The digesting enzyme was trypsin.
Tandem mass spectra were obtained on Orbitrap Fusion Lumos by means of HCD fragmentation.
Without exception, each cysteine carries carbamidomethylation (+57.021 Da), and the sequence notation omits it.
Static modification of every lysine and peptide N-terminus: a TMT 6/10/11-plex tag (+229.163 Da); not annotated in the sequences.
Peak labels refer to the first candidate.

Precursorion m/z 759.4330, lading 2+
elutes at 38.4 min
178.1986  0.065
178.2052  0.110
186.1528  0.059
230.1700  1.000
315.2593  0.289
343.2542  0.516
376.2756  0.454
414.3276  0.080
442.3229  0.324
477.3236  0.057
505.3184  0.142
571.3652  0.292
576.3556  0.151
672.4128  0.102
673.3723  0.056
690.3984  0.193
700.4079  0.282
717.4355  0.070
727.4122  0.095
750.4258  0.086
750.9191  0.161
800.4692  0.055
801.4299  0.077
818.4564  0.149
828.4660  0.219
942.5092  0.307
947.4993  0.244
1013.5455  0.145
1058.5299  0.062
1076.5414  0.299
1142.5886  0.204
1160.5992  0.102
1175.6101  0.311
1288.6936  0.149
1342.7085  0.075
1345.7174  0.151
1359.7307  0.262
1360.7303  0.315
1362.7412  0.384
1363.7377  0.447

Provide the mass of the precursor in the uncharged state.
1516.851 Da, where the mass equals 2 times (m/z − 1.00728).

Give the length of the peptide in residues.
9 residues.

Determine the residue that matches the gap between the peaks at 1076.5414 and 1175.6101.
Taking the difference yields 99.0687, in agreement with valine (V), residue mass 99.0684.

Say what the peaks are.
y1 +K 376.28 | y2 +E 505.32 | y3 +A 576.36 | y4 +N 690.40 | y5 +Q 818.46 | y6 +E 947.50 | y7 +E 1076.54 | y8 +V 1175.61 | b1 +L 343.25 | b2 +V 442.32 | b3 +E 571.37 | b4 +E 700.41 | b5 +Q 828.47 | b6 +N 942.51 | b7 +A 1013.55 | b8 +E 1142.59 | y4-NH3 673.37 | y5-NH3 801.43 | y7-H2O 1058.53 | a1 315.26 | a2 414.33 | a4 672.41 | a5 800.47 | precursor-H2O++ 750.43 | precursor-NH3++ 750.92 | whole tag 230.17

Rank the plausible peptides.
LVEEQNAEK
Est. probability: 0.99

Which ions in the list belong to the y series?
y1, y2, y3, y4, y5, y6, y7 and y8.